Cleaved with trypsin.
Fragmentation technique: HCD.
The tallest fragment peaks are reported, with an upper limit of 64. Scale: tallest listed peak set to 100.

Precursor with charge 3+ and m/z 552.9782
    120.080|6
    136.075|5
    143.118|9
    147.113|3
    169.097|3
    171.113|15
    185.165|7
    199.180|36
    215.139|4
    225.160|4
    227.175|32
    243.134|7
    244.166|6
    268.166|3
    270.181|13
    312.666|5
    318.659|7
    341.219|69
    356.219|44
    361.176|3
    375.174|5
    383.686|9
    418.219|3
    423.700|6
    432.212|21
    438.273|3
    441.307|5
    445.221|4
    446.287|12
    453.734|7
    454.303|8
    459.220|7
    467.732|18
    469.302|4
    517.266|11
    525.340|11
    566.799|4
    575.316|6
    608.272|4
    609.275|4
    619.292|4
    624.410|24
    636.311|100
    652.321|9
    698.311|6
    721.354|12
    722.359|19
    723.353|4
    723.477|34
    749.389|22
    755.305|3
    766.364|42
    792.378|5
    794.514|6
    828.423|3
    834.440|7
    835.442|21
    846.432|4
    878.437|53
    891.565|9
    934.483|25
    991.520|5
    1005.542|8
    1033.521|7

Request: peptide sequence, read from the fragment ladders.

The precursor is at m/z 552.9782, its charge is 3+, and its neutral mass is 1655.913 Da.

y series read C-terminus first; origin at water plus a proton (19.018):
y1 147.113: +128.095 = K
y2 244.166: +97.053 = P
y3 341.219: +97.053 = P
y4 454.303: +113.084 = L/I
y5 525.340: +71.037 = A
y6 624.410: +99.070 = V
y7 723.477: +99.067 = V
y8 794.514: +71.037 = A
y9 891.565: +97.051 = P
From: last y ion; to: whole peptide (MH+); difference: 765.36 = a stretch that the mass alone does not identify

b ladder from the N-terminus, baseline proton = 1.007:
b? 652.321: +651.314 = a stretch that the mass alone does not identify
b? 766.364: +114.043 = N
b? 1033.521: +267.157 = a stretch that the mass alone does not identify

Combined: [651.314 Da]NPAVVALPPK. These steps give only the mass of each gap. Any L could be I.

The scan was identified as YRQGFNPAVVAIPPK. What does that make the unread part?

651.314: YRQGF, 651.313 by calculation
The whole peptide comes to 1655.915 Da, against 1655.913 measured.

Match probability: 99%
Marked peaks: 341.219 (y3) | 766.364 (b6) | 723.477 (y7) | 624.410 (y6) | 432.212 (b7++) | 467.732 (b8++) | 171.113 (y3++) | 270.181 (internal AVV) | 446.287 (y9++) | 525.340 (y5) | 517.266 (b9++) | 891.565 (y9) | 383.686 (b6++) | 652.321 (b5) | 454.303 (y4) | 1033.521 (b9) | 459.220 (b8-NH3++) | 244.166 (y2) | 423.700 (b7-NH3++) | 120.080 (Imm-F) | 794.514 (y8) | 136.075 (Imm-Y) | 375.174 (b6-NH3++) | 566.799 (b10++) | 147.113 (y1) | 169.097 (internal PA) | 438.273 (internal PAVVA) | 268.166 (internal PAV)